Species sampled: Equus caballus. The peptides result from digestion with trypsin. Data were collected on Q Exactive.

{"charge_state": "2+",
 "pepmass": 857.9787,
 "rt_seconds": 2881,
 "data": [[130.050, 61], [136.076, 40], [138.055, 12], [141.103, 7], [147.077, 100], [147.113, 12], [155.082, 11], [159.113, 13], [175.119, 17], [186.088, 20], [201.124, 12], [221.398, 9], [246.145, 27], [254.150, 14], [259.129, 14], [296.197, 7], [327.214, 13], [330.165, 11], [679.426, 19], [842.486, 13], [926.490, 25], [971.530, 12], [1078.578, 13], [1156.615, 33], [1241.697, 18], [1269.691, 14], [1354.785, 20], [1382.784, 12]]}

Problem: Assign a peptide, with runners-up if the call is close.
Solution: GLRPGVVYEGQLISVQ 0.99

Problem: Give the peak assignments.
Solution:
y1-NH3: 130.050
Imm-Y: 136.076
y1: 147.077
internal-PG: 155.082
internal-GQ: 186.088
internal-IS: 201.124
y2: 246.145
internal-PGV: 254.150
b3: 327.214
b7: 679.426
b8: 842.486
b9: 971.530
b11: 1156.615
a12: 1241.697
b12: 1269.691
a13: 1354.785
b13: 1382.784

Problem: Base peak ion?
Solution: The peak at m/z 147.077 is y1: the last residue (Q), charge 1+.